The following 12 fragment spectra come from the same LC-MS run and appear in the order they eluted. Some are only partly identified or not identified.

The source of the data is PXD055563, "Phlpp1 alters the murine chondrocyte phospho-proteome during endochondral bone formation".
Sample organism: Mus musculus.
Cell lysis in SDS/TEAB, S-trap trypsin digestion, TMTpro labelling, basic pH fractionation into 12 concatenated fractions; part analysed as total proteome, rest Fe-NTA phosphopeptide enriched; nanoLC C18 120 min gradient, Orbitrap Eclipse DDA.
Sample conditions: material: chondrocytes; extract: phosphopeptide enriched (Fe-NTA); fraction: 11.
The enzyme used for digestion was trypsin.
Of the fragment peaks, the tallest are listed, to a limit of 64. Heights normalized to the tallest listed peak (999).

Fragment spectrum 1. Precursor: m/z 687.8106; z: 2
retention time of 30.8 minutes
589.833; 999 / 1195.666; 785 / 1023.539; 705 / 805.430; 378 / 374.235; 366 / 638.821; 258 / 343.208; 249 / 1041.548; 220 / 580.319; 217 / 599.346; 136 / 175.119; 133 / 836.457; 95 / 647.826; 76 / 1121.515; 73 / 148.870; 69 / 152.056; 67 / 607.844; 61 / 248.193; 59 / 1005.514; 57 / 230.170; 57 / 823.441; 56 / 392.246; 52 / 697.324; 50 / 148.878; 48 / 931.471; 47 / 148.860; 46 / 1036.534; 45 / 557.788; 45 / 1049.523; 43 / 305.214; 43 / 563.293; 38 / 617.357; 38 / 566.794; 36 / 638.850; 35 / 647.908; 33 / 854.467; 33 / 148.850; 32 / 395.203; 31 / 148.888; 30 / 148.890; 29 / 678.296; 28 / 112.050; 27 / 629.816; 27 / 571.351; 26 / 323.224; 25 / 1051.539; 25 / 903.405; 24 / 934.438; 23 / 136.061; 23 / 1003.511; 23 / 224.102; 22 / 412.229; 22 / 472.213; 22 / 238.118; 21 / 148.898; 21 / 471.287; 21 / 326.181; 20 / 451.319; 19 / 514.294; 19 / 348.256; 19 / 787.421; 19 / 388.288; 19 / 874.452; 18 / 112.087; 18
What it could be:
#1 [TMTpro]-S[Phospho]PQPAS[Phospho]PAR (prob. 0.99)
Precursor mass error: +0.0 ppm; Residues whose order the peaks leave open: P2-Q3, P4-S6, P7-A8
Identified fragments: 112.09: R-NH3 immonium, 175.12: y1, 305.21: tag ion, 326.18: y3-NH3, 343.21: y3, 412.23: y4-H3PO4, 471.29: b2-H3PO4, 472.21: b1, 580.32: y6-H3PO4, 599.35: b3-H3PO4, 638.82: precursor-H3PO4^2+, 678.30: y6, 697.32: b3, 805.43: y8-H3PO4, 903.41: y8, 934.44: b6-H3PO4

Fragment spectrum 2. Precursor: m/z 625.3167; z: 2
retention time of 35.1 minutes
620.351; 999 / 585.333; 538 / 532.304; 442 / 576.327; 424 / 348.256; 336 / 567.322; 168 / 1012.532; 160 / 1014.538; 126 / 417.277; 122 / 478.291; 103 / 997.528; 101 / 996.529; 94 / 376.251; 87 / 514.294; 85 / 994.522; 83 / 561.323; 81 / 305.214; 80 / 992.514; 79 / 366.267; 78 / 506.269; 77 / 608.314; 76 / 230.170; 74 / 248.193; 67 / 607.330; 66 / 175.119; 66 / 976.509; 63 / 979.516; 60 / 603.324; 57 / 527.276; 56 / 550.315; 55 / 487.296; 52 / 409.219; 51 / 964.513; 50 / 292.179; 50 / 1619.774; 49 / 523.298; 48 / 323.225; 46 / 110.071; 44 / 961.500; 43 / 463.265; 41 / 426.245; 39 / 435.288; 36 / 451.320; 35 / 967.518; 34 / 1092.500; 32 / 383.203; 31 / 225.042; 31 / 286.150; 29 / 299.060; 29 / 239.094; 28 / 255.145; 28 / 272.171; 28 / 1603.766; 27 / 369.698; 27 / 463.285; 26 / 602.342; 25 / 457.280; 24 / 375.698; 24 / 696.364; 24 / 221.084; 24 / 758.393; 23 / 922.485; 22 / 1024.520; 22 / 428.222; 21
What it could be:
#1 [TMTpro]-ASS[Phospho]PPPGPR (prob. 0.99)
Precursor mass error: +0.0 ppm; Source protein: Uncharacterized protein (Cd99, Q9DCI2); Location: 166-174; Residues whose order the peaks leave open: P6-G7
Identified fragments: 175.12: y1, 255.15: y2-NH3, 272.17: y2, 305.21: tag ion, 348.26: a1, 376.25: b1, 409.22: y4-NH3, 426.25: y4, 435.29: a2, 463.29: b2, 506.27: y5-NH3, 523.30: y5, 532.30: b3-H3PO4, 576.33: precursor-H3PO4^2+, 603.32: y6-NH3, 620.35: y6

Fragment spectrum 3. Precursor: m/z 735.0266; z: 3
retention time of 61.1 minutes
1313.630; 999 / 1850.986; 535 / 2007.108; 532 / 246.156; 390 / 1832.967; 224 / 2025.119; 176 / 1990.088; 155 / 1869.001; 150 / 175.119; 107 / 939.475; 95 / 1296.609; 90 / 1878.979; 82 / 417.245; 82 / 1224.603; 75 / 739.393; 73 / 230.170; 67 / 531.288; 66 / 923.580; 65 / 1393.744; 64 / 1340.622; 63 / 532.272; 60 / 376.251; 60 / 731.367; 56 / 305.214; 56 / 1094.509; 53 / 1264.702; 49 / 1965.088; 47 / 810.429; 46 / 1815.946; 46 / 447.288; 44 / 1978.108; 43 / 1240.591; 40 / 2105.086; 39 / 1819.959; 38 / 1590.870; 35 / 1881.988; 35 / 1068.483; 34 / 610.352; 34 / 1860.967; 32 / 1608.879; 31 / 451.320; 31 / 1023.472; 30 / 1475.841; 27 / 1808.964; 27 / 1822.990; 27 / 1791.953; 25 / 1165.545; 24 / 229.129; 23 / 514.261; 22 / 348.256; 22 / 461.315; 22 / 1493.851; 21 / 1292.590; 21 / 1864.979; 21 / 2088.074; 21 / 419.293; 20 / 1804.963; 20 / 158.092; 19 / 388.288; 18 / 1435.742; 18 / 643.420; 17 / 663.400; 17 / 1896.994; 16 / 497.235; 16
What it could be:
#1 [TMTpro]-RLS[Phospho]S[Phospho]SEK[TMTpro]DDLER (prob. 0.55)
#2 [TMTpro]-RLS[Phospho]SS[Phospho]EK[TMTpro]DDLER (prob. 0.20)
#3 [TMTpro]-RLSS[Phospho]S[Phospho]EK[TMTpro]DDLER (prob. 0.15)
Same sequence; the site is what is uncertain.
Source protein: ZZ-type zinc finger-containing protein 3 (Zzz3, Q6KAQ7); Location: 94-105
Identified fragments (best match): 158.09: y1-NH3, 175.12: y1, 305.21: tag ion, 417.25: y3, 461.32: b1, 514.26: y4-H2O, 532.27: y4, 643.42: b3-H3PO4, 810.43: b4-H3PO4
Probably co-isolated: [TMTpro]-AAYEAELGDAR (2+, m/z 735.38): 246.16: y2, 447.29: b2, 531.29: y5, 610.35: b3, 731.37: y7, 739.39: b4, 939.48: b6, 1023.47: y9, 1094.51: y10, 1224.60: b9

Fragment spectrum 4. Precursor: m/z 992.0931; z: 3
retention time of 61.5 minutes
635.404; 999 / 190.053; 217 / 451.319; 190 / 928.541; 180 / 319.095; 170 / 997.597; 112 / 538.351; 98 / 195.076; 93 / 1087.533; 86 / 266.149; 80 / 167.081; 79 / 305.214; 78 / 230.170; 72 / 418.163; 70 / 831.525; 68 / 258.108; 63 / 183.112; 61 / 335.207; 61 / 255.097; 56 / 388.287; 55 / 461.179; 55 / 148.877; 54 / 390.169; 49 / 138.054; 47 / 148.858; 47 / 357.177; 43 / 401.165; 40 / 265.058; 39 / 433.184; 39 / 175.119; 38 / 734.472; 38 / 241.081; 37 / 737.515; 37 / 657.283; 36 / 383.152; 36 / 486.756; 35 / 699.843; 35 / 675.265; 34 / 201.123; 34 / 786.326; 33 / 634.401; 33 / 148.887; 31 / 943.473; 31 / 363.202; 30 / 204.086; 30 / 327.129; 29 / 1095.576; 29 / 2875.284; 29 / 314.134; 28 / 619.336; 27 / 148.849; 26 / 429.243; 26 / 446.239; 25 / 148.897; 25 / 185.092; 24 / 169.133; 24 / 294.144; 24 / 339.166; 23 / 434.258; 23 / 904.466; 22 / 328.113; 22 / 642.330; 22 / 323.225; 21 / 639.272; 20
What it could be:
#1 [Acetyl]-M[Oxidation]EVQESGC[Carbamidomethyl]DPSESGAQEPS[Phospho]PVPSK[TMTpro] (prob. 0.90)
Precursor mass error: -0.2 ppm; Source protein: Replication factor C subunit 2 (Rfc2, Q9WUK4); Location: 1-24; Residues whose order the peaks leave open: Q4-E5, S6-E17, P18-S19
Identified fragments: 167.08: int. PS-H2O, 185.09: int. PS, 190.05: b1, 255.10: b2-CH4SO, 258.11: int. QE, 265.06: int. PS[Phospho], 305.21: tag ion, 314.13: int. PSE, 319.10: b2, 339.17: int. EVQ-H2O, 357.18: int. EVQ, 390.17: a3, 401.17: int. PSES, 418.16: b3, 451.32: y1, 461.18: int. PS[Phospho]PV, 538.35: y2, 635.40: y3, 675.27: b5, 734.47: y4, 831.53: y5, 997.60: y7-H3PO4, 1095.58: y7

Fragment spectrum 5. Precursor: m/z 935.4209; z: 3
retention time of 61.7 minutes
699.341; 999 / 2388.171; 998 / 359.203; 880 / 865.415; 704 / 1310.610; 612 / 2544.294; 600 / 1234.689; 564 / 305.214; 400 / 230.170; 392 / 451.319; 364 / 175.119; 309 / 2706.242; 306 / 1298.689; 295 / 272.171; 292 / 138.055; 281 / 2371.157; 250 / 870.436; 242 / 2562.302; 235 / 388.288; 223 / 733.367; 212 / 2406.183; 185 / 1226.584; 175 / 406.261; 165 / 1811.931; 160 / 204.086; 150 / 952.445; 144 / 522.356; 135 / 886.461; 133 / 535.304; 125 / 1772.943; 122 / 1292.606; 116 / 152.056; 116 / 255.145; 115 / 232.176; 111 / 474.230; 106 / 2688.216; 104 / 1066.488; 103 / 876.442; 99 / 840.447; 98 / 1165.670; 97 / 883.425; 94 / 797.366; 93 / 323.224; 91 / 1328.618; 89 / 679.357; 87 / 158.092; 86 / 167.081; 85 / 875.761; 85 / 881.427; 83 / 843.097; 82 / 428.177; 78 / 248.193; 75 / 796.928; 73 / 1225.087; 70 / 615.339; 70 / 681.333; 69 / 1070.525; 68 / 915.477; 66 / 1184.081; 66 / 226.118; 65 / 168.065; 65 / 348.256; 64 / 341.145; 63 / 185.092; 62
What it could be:
#1 [TMTpro]-TEM[Oxidation]DK[TMTpro]S[Phospho]PFNSPS[Phospho]PQDSPR (prob. 0.60)
#2 [TMTpro]-TEM[Oxidation]DK[TMTpro]S[Phospho]PFNS[Phospho]PSPQDSPR (prob. 0.35)
Same sequence; the site is what is uncertain.
Source protein: Nuclear factor 1 C-type (Nfic, P70255); Location: 328-345
Identified fragments (best match): 158.09: y1-NH3, 175.12: y1, 255.15: y2-NH3, 272.17: y2, 305.21: tag ion, 341.15: int. PQD, 359.20: y3, 406.26: b1, 428.18: int. PQDS, 474.23: y4, 535.30: b2, 615.34: b5^2+, 681.33: y6-H2O, 699.34: y6, 733.37: b4-CH4SO, 797.37: b4, 865.42: y8-H3PO4, 952.45: y9-H3PO4, 1066.49: y10-H3PO4, 1165.67: b5-CH4SO, 1298.69: b6-H3PO4, 1310.61: y12-H3PO4

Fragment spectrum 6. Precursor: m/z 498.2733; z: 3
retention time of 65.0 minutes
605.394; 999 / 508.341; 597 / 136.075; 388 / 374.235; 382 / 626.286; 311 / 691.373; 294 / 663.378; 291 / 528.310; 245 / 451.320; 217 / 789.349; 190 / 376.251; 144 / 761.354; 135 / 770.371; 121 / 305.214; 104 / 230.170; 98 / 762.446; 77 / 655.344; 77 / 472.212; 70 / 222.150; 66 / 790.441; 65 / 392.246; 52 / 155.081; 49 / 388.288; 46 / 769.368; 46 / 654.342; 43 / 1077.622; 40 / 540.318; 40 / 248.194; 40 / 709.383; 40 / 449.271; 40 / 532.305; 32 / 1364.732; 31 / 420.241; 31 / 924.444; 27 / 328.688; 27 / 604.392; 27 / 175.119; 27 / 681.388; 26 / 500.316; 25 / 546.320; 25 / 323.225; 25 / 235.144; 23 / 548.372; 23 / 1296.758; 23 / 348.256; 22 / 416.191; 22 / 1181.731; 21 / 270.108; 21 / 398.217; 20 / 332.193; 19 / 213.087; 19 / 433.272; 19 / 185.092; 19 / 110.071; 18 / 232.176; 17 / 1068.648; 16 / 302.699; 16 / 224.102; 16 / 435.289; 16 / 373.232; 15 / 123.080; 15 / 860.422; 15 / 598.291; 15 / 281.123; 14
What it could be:
#1 [TMTpro]-S[Phospho]PGYVPGK[TMTpro] (prob. 0.99)
Precursor mass error: -0.2 ppm; Source protein: Cell surface hyaluronidase (Cemip2, Q5FWI3); Location: 24-31; Residues whose order the peaks leave open: P2-G3
Identified fragments: 136.08: Y immonium, 155.08: int. PG, 305.21: tag ion, 451.32: y1, 472.21: b1, 508.34: y2, 528.31: b3-H3PO4, 598.29: a3, 605.39: y3, 626.29: b3, 691.37: b4-H3PO4, 761.35: a4, 789.35: b4, 790.44: b5-H3PO4

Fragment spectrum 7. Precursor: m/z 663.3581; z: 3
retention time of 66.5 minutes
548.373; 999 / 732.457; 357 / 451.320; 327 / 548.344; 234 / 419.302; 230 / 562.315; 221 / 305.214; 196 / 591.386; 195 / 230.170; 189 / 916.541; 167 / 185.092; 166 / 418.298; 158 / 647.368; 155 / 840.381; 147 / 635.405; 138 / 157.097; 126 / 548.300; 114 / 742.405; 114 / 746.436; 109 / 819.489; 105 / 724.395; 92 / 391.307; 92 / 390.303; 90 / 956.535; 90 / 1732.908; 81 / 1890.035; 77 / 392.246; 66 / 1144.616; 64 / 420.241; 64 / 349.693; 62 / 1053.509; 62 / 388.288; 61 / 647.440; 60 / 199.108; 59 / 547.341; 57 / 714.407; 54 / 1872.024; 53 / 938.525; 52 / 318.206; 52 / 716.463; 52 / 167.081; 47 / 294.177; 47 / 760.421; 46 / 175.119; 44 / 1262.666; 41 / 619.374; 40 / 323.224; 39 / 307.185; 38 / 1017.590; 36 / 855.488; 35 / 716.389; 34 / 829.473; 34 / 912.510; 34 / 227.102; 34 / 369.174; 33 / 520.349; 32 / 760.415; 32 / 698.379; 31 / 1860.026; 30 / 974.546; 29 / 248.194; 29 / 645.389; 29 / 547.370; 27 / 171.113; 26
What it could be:
#1 [TMTpro]-STS[Phospho]PTLTPSPSPK[TMTpro] (prob. 0.85)
#2 [TMTpro]-ST[Phospho]SPTLTPSPSPK[TMTpro] (prob. 0.10)
Same sequence; the site is what is uncertain.
Precursor mass error: +0.0 ppm; Source protein: Ankyrin repeat and SAM domain-containing protein 6 (Anks6, Q6GQX6); Location: 730-742; Residues whose order the peaks leave open: T2-L6
Identified fragments (best match): 157.10: int. PS-CO, 167.08: int. PS-H2O, 171.11: int. PT-CO, 185.09: int. PS, 199.11: int. PT, 305.21: tag ion, 318.21: y3^2+, 369.17: int. PSPS, 392.25: b1, 451.32: y1, 548.37: y2, 562.32: b3-H3PO4, 635.41: y3, 732.46: y4, 760.42: b5-H3PO4, 819.49: y5, 840.38: b5-H2O, 916.54: y6, 974.55: b7-H3PO4, 1017.59: y7

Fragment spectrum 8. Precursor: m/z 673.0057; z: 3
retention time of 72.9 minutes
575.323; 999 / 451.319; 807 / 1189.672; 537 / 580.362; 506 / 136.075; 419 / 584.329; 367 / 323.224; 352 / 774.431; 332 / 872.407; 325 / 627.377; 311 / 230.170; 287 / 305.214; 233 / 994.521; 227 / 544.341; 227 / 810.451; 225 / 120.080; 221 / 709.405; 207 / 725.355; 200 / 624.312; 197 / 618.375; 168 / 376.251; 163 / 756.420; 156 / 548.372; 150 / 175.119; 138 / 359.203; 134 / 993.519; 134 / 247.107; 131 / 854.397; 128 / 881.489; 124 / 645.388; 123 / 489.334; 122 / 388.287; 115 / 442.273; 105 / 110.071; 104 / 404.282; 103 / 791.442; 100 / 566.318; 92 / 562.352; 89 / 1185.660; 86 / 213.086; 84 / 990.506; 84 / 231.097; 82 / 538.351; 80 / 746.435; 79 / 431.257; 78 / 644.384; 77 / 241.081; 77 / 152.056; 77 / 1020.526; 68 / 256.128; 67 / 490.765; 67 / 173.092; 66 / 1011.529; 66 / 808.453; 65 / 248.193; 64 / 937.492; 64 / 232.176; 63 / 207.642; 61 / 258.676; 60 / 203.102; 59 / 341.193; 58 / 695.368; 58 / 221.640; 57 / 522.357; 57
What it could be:
#1 [TMTpro]-GS[Phospho]ITEYTATEEK[TMTpro] (prob. 0.99)
Precursor mass error: +0.2 ppm; Source protein: BCL2/adenovirus E1B 19 kDa protein-interacting protein 2 (Bnip2, O54940); Location: 113-124; Residues whose order the peaks leave open: G1-E5, Y6-T7
Identified fragments: 136.08: Y immonium, 305.21: tag ion, 431.26: b2-H3PO4, 451.32: y1, 544.34: b3-H3PO4, 562.35: y2-H2O, 580.36: y2, 624.31: b3-H2O, 645.39: b4-H3PO4, 709.41: y3, 725.36: b4-H2O, 774.43: b5-H3PO4, 810.45: y4, 854.40: b5-H2O, 872.41: b5, 881.49: y5, 937.49: b6-H3PO4

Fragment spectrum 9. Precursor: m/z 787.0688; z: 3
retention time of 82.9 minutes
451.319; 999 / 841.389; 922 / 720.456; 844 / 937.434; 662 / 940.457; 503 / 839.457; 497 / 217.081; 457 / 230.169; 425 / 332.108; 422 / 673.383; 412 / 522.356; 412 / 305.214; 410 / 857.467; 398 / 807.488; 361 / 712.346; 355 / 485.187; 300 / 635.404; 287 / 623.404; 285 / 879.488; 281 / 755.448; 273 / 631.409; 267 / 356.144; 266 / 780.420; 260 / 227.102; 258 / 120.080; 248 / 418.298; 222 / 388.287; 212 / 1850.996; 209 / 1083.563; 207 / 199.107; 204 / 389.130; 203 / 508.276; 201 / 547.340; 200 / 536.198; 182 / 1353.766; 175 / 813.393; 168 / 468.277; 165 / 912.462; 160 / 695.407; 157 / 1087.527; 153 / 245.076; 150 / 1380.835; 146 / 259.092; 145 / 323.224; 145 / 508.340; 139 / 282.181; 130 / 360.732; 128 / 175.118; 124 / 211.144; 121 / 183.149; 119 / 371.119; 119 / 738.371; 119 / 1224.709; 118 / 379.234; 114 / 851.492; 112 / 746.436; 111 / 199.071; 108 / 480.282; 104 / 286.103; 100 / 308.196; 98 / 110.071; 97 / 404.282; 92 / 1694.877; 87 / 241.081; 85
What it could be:
#1 [TMTpro]-LEGS[Phospho]PSPEEELSPTAK[TMTpro] (prob. 0.98)
Precursor mass error: -0.3 ppm; Residues whose order the peaks leave open: G3-L11
Identified fragments: 305.21: tag ion, 356.14: int. PEE, 360.73: y4^2+, 418.30: b1, 451.32: y1, 485.19: int. PEEE, 522.36: y2, 547.34: b2, 623.40: y3, 673.38: b4-H3PO4, 720.46: y4, 807.49: y5, 857.47: b6-H3PO4, 937.43: b6-H2O, 1083.56: b8-H3PO4

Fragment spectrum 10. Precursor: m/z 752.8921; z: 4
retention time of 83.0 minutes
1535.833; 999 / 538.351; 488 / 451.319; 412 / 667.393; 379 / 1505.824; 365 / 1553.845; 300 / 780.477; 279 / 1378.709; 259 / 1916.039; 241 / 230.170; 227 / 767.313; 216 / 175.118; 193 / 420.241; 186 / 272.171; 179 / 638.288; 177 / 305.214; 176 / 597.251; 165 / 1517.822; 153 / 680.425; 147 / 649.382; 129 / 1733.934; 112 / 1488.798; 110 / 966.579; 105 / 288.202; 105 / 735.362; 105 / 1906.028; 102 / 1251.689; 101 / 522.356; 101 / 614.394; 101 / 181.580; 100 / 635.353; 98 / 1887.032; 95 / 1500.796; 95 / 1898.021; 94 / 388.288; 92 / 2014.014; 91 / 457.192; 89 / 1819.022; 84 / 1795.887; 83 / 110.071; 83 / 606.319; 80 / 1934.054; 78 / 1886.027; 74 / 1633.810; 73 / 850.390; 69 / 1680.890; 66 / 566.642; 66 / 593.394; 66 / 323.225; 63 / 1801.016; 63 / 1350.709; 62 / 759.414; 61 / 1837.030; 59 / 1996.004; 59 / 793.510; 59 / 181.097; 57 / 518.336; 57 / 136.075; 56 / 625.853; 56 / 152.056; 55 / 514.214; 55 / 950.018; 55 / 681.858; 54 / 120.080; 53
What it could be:
#1 [TMTpro]-GRLPNNSSRPST[Phospho]PT[Phospho]ISVLESK[TMTpro] (prob. 0.15)
#2 [TMTpro]-GRLPNNSSRPS[Phospho]T[Phospho]PTISVLESK[TMTpro] (prob. 0.10)
#3 [TMTpro]-GRLPNNSS[Phospho]RPST[Phospho]PTISVLESK[TMTpro] (prob. 0.10)
#4 [TMTpro]-GRLPNNS[Phospho]SRPST[Phospho]PTISVLESK[TMTpro] (prob. 0.10)
Same sequence; the site is what is uncertain.
Identified fragments (best match): 305.21: tag ion, 451.32: y1, 518.34: b2, 538.35: y2, 614.39: b3-NH3, 635.35: b9-NH3^2+, 649.38: y3-H2O, 667.39: y3, 780.48: y4, 966.58: y6, 1553.85: b12-H3PO4, 1633.81: b12-H2O

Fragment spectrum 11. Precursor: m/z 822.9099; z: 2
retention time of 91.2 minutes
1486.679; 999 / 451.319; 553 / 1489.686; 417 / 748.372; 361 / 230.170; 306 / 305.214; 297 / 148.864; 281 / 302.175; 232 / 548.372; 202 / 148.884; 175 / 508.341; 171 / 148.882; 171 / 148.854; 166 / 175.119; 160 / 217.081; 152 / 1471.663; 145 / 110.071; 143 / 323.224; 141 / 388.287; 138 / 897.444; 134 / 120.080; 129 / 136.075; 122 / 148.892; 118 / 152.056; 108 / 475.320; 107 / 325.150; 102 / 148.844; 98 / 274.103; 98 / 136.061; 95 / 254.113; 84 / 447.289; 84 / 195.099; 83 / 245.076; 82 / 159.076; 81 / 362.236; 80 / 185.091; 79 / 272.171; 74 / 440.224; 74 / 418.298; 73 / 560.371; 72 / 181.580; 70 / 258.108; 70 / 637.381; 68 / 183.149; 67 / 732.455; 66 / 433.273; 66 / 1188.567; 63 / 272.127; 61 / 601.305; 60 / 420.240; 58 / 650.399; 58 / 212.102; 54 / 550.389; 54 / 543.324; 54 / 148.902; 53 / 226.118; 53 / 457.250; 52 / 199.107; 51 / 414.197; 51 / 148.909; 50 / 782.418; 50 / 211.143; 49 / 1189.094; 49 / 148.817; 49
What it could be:
#1 [TMTpro]-GLFC[Carbamidomethyl]DFGSPANR (prob. 0.90)
Precursor mass error: +0.1 ppm; Source protein: CCN family member 2 (Ccn2, P29268); Location: 78-89; Residues whose order the peaks leave open: F3-C4, G7-S8, P9-N11
Identified fragments: 120.08: F immonium, 175.12: y1, 305.21: tag ion, 362.24: b1, 440.22: y4-NH3, 457.25: y4, 475.32: b2, 601.31: y6, 748.37: y7, 782.42: b4, 897.44: b5, 1188.57: b8

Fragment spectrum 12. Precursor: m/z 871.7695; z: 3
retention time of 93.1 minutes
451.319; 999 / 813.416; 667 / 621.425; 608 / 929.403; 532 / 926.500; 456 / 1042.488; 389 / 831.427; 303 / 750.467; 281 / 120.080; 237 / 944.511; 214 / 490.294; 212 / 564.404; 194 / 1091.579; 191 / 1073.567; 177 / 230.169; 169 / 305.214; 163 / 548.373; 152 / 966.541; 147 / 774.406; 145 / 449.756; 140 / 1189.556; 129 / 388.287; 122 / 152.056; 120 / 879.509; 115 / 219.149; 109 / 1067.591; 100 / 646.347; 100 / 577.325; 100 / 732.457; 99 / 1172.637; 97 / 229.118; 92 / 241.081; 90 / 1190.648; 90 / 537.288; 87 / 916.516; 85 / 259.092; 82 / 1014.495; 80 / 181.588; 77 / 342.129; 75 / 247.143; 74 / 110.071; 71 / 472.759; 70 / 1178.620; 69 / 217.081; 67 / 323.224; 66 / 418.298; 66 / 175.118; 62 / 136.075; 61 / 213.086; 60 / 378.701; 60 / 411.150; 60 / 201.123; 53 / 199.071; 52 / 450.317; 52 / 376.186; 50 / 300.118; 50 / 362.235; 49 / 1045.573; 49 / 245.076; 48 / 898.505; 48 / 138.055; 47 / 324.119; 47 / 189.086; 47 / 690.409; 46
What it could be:
#1 [TMTpro]-GQSS[Phospho]QGLFVEETSEEGLK[TMTpro] (prob. 0.95)
Precursor mass error: -0.0 ppm; Source protein: BRCA1-A complex subunit RAP80 (Uimc1, Q5U5Q9); Location: 399-416; Residues whose order the peaks leave open: S4-G6, V9-E11
Identified fragments: 120.08: F immonium, 189.09: int. TS, 199.07: int. SE-H2O, 201.12: int. VE-CO, 217.08: int. SE, 219.15: int. FV-CO, 229.12: int. VE, 241.08: int. EE-H2O, 247.14: int. FV, 259.09: int. EE, 305.21: tag ion, 362.24: b1, 376.19: int. FVE, 451.32: y1, 490.29: b2, 564.40: y2, 577.33: b3, 621.43: y3, 646.35: b4-H3PO4, 732.46: y4-H2O, 750.47: y4, 774.41: b5-H3PO4, 831.43: b6-H3PO4, 879.51: y5, 929.40: b6, 944.51: b7-H3PO4, 966.54: y6, 1014.50: a7, 1042.49: b7, 1067.59: y7, 1091.58: b8-H3PO4, 1178.62: y8-H2O, 1189.56: b8, 1190.65: b9-H3PO4